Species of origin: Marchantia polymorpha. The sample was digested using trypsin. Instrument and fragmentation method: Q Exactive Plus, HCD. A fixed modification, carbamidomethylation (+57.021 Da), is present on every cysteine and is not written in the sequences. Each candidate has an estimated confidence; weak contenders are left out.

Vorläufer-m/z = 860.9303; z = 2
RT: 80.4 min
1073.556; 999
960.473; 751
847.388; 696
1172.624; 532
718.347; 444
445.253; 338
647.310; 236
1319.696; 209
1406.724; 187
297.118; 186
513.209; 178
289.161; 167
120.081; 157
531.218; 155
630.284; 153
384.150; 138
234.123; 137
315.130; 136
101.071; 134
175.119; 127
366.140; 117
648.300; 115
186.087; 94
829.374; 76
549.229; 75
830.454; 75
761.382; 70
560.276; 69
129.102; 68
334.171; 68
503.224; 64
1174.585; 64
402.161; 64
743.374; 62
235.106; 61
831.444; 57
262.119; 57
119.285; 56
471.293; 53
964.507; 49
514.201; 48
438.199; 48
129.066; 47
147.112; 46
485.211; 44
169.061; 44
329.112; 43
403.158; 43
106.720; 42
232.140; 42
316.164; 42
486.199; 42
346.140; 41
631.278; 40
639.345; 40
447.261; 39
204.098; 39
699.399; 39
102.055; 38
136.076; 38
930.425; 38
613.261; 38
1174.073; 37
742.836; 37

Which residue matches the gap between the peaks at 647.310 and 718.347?
The spacing of 71.037 matches alanine (A), whose residue mass is 71.037.

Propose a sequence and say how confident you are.
EGQSFVLLEASDGVGGR, 99%

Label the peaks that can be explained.
175.12 = y1; 232.14 = y2; 289.16 = y3; 445.25 = y5; 560.28 = y6; 647.31 = y7; 718.35 = y8; 847.39 = y9; 960.47 = y10; 1073.56 = y11; 1172.62 = y12; 1319.70 = y13; 1406.72 = y14; 315.13 = b3; 402.16 = b4; 549.23 = b5; 648.30 = b6; 761.38 = b7; 829.37 = y9-H2O; 169.06 = b2-H2O; 297.12 = b3-H2O; 384.15 = b4-H2O; 531.22 = b5-H2O; 630.28 = b6-H2O; 743.37 = b7-H2O; 102.06 = a1; 186.09 = int(GQ); 235.11 = int(SF); 447.26 = int(SFVL); 101.07 = Q immonium; 120.08 = F immonium